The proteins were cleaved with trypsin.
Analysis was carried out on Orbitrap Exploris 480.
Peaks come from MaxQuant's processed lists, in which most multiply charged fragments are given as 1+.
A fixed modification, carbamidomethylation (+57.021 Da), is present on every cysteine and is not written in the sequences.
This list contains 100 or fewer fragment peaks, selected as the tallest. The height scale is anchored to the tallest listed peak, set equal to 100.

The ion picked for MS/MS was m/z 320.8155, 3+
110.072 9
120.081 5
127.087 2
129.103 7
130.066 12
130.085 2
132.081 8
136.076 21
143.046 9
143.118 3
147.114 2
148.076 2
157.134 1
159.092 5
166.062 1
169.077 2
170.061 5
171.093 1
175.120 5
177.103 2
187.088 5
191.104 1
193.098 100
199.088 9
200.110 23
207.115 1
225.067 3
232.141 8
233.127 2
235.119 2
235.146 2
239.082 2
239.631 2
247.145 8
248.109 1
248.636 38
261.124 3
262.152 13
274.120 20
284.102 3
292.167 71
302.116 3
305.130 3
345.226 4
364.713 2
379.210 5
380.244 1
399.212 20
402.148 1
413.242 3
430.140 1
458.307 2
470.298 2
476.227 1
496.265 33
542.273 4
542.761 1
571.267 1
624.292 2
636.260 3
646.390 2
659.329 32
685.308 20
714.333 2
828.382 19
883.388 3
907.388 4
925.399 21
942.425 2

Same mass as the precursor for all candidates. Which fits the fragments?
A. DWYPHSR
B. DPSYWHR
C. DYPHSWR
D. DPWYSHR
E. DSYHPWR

The answer is A. Ion types: b and y; matched: 8 for A, 1 for B, 1 for C, 3 for D and 1 for E.

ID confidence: 0.99
Peak labels:
* 110.072 = imm H
* 136.076 = imm Y
* 159.092 = imm W
* 175.120 = y1
* 191.104 = y3-H2O++
* 200.110 = y3++
* 239.631 = y4-H2O++
* 248.636 = y4++
* 262.152 = y2
* 274.120 = a2
* 284.102 = b2-H2O
* 302.116 = b2
* 399.212 = y3
* 496.265 = y4
* 659.329 = y5
* 828.382 = y6-NH3